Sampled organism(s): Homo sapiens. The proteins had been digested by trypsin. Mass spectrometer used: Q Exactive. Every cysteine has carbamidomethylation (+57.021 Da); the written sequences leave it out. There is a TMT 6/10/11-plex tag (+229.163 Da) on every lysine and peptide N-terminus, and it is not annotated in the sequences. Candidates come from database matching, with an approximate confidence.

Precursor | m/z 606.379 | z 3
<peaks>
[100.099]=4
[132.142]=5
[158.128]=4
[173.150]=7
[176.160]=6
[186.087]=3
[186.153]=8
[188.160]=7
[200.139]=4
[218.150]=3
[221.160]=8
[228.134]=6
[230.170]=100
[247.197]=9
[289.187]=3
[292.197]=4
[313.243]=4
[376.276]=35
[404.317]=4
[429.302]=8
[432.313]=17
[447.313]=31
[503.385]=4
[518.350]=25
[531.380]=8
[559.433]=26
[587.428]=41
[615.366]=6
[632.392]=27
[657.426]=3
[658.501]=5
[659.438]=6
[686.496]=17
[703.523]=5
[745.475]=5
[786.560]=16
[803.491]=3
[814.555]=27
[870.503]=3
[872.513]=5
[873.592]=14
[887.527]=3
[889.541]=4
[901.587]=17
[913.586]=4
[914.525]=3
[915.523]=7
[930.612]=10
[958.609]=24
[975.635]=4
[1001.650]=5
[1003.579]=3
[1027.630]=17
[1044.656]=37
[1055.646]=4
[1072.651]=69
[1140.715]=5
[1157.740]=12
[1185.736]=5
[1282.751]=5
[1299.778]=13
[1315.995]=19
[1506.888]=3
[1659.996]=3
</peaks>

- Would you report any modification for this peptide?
  None to report.

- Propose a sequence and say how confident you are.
  KVQSGNINAAK
Posterior probability: 99%

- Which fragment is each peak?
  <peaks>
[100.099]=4 ?
[132.142]=5 ?
[158.128]=4 ?
[173.150]=7 ?
[176.160]=6 ?
[186.087]=3 internal-NA
[186.153]=8 ?
[188.160]=7 ?
[200.139]=4 internal-VQ-CO
[218.150]=3 ?
[221.160]=8 ?
[228.134]=6 internal-VQ
[230.170]=100 whole tag
[247.197]=9 ?
[289.187]=3 ?
[292.197]=4 ?
[313.243]=4 ?
[376.276]=35 y1
[404.317]=4 ?
[429.302]=8 y2-H2O
[432.313]=17 ?
[447.313]=31 y2
[503.385]=4 ?
[518.350]=25 y3
[531.380]=8 ?
[559.433]=26 a1
[587.428]=41 b1
[615.366]=6 y4-NH3
[632.392]=27 y4
[657.426]=3 ?
[658.501]=5 a2
[659.438]=6 ?
[686.496]=17 b2
[703.523]=5 ?
[745.475]=5 y5
[786.560]=16 a3
[803.491]=3 ?
[814.555]=27 b3
[870.503]=3 ?
[872.513]=5 ?
[873.592]=14 a4
[887.527]=3 ?
[889.541]=4 ?
[901.587]=17 b4
[913.586]=4 ?
[914.525]=3 ?
[915.523]=7 ?
[930.612]=10 a5
[958.609]=24 b5
[975.635]=4 ?
[1001.650]=5 ?
[1003.579]=3 y8
[1027.630]=17 ?
[1044.656]=37 a6
[1055.646]=4 ?
[1072.651]=69 b6
[1140.715]=5 ?
[1157.740]=12 a7
[1185.736]=5 b7
[1282.751]=5 b8-NH3
[1299.778]=13 b8
[1315.995]=19 ?
[1506.888]=3 ?
[1659.996]=3 ?
</peaks>

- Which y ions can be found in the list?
  y1, y2, y3, y4, y5 and y8.

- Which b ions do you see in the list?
  b1, b2, b3, b4, b5, b6, b7 and b8.

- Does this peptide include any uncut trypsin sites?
  Missed sites: 1, after K1.